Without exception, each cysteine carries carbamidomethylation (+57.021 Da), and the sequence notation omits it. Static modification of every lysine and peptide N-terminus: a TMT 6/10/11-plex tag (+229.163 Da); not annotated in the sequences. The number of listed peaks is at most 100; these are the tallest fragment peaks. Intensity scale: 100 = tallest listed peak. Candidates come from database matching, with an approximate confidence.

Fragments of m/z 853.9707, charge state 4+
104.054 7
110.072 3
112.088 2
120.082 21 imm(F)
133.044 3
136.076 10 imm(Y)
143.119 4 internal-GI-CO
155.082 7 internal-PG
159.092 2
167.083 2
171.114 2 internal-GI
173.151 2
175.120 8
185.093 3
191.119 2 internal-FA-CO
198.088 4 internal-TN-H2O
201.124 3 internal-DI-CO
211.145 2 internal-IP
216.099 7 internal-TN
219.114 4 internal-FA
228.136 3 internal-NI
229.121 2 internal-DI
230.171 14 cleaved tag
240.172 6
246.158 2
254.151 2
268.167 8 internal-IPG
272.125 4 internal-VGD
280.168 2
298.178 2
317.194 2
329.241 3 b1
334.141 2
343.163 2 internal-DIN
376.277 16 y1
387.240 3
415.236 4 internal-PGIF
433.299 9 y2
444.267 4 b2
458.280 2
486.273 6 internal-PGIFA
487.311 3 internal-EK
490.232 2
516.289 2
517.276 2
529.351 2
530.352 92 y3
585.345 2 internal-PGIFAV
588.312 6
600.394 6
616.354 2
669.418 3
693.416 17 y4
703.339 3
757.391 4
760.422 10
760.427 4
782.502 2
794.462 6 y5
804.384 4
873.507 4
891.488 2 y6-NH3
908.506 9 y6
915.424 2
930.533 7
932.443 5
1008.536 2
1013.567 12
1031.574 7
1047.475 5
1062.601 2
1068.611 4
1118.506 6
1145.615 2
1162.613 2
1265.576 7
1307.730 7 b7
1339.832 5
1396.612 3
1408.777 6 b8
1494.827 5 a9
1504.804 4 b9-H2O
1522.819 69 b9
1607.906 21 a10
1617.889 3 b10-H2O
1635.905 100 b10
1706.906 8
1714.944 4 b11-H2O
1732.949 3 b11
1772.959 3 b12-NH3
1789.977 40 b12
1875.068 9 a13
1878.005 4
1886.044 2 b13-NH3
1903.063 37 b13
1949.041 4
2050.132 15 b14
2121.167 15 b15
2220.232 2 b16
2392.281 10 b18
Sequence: VDTEKFETNIPGIFAVGDINTYPGK
Certainty: 0.99
Next best: none in contention
PTMs: only the fixed ones; Theoretical neutral mass: 3411.8535 Da; Species: Cupriavidus necator; Neutral mass: 3411.854 Da; Residues the ladder does not order: T3-E7, G17-D18

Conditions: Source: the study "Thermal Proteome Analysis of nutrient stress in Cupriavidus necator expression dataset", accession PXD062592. Organism of origin: Cupriavidus necator H16. The protease used was trypsin. Tandem mass spectra were obtained on Q Exactive. Fragments with a clear isotope pattern were recalculated as singly charged ions.